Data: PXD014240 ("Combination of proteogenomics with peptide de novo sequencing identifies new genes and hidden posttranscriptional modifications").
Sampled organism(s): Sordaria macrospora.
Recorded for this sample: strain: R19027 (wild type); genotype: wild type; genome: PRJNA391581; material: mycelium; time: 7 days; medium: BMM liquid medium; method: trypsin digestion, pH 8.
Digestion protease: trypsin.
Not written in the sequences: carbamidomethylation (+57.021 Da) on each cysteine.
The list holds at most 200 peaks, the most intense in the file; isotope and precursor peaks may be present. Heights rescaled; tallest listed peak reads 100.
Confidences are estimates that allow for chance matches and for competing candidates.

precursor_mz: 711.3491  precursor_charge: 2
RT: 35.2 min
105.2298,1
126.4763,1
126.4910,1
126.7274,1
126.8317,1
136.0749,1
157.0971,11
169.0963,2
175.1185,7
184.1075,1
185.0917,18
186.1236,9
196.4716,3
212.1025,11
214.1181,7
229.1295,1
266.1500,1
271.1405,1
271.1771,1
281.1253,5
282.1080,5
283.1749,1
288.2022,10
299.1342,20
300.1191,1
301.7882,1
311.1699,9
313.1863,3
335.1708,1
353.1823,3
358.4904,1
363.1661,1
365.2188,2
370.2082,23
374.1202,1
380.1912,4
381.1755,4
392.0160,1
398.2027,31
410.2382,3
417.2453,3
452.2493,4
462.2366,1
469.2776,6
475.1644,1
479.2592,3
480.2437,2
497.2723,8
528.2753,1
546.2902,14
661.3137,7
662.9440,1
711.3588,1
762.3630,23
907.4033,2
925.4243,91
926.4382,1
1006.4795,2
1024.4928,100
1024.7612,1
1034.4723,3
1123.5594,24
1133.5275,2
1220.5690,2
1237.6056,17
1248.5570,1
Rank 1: SPNVVYTDEEIR (prob. 99%)
Elemental formula: C61H96N16O23; Monoisotopic mass: 1420.6834 Da; Precursor error: +0.2 ppm; Explained intensity: 93%; Backbone bonds with an ion: 10 of 11; Neutral mass: 1420.684 Da; Order taken from the database: S1-P2
Identified fragments:
| m/z | ion |
|---|---|
| 1024.49 | y8 |
| 925.42 | y7 |
| 398.20 | b4 |
| 1123.56 | y9 |
| 762.36 | y6 |
| 370.21 | a4 |
| 299.13 | b3 |
| 185.09 | b2 |
| 1237.61 | y10 |
| 546.29 | y4 |
| 157.10 | a2 |
| 212.10 | internal-PN |
| 288.20 | y2 |
| 311.17 | internal-PNV |
| 186.12 | internal-NV-CO |
| 497.27 | b5 |
| 661.31 | y5 |
| 175.12 | y1 |
| 214.12 | internal-NV |
| 469.28 | a5 |
| 281.13 | b3-H2O |
| 282.11 | b3-NH3 |
| 380.19 | b4-H2O |
| 381.18 | b4-NH3 |
| 417.25 | y3 |
| 479.26 | b5-H2O |
| 313.19 | internal-NVV |
| 410.24 | internal-PNVV |
| 480.24 | b5-NH3 |
| 1006.48 | y8-H2O |
| 1220.57 | y10-NH3 |
| 184.11 | internal-PN-CO |
| 271.14 | a3 |
| 528.28 | y4-H2O |
| 136.07 | immonium Y |
| 475.16 | internal-TDEE |
| 271.18 | y2-NH3 |
| 374.12 | internal-DEE |